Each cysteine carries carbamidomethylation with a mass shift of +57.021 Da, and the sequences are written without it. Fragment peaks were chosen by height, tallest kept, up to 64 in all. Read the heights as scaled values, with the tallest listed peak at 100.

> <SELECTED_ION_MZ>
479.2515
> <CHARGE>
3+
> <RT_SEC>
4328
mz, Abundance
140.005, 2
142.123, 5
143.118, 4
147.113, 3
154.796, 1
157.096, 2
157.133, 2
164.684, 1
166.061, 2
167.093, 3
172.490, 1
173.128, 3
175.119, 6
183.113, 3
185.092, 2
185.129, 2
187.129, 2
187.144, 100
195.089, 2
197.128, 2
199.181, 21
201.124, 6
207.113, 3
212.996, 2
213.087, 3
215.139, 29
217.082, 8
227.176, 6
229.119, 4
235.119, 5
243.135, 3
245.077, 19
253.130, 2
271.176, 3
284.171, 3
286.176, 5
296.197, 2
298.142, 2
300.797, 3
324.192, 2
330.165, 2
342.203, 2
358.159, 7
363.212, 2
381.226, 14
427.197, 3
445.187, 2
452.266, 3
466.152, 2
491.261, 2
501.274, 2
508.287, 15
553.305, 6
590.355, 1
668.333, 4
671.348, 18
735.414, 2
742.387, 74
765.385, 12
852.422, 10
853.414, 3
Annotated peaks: {"147.113": "y1", "199.181": "a2", "227.176": "b2", "284.171": "y2", "324.192": "b3-H2O", "330.165": "internal-ELS", "342.203": "b3", "358.159": "internal-LDE", "363.212": "y3-H2O", "381.226": "y3", "452.266": "y4", "553.305": "y5", "668.333": "y6", "671.348": "b6", "765.385": "y7", "852.422": "y8"}
Possible identities: {"LLDELSPDTAPHK": "near certain, 99%"}
Elemental formula: C63H102N16O22
Calculated mass: 1434.7355 Da
Precursor mass error: -1.9 ppm
Intensity explained: 24%

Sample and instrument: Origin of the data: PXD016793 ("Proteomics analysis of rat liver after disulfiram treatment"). Origin (species): Rattus norvegicus. Sample conditions: strain: Sprague-Dawley; material: liver; treatment: none (standard diet alone); dose: 0 mg/kg body weight; medium: standard diet; time: 12 weeks. The digestion used trypsin. For these measurements the instrument was Q Exactive and fragmentation was done by HCD.